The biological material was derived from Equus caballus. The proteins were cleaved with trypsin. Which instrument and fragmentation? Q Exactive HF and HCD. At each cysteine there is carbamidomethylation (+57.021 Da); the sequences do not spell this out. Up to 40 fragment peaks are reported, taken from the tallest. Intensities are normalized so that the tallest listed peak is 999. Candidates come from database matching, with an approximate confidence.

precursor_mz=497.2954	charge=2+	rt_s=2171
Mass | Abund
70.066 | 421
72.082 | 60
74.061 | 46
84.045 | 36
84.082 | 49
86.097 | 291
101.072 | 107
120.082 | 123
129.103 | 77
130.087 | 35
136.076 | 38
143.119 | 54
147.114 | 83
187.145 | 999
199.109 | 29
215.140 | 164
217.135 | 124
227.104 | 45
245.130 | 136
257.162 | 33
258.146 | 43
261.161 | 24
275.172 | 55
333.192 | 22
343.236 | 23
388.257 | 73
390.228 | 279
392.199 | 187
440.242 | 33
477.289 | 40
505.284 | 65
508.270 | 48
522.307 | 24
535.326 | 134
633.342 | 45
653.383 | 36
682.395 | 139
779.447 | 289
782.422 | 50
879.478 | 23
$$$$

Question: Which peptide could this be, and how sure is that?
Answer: TLPFFLQK
Estimated probability: 0.99

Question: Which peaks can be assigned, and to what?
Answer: {"147.114": "y1", "275.172": "y2", "388.257": "y3", "535.326": "y4", "682.395": "y5", "779.447": "y6", "390.228": "y6(2+)", "215.140": "b2", "129.103": "y1-H2O", "130.087": "y1-NH3", "257.162": "y2-H2O", "258.146": "y2-NH3", "74.061": "a1", "187.145": "a2", "217.135": "PF-CO internal", "245.130": "PF internal", "261.161": "FL internal", "392.199": "PFF internal", "505.284": "LPFF internal", "633.342": "PFFLQ internal", "70.066": "imm P", "84.045": "imm Q-NH3", "84.082": "imm K-NH3", "86.097": "imm L/I", "101.072": "imm Q", "120.082": "imm F"}

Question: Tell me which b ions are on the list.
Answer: b2.

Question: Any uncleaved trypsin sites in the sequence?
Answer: It has none.

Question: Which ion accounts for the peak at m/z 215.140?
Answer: The ion b2 accounts for m/z 215.140: the first 2 residues (TL), charge 1+.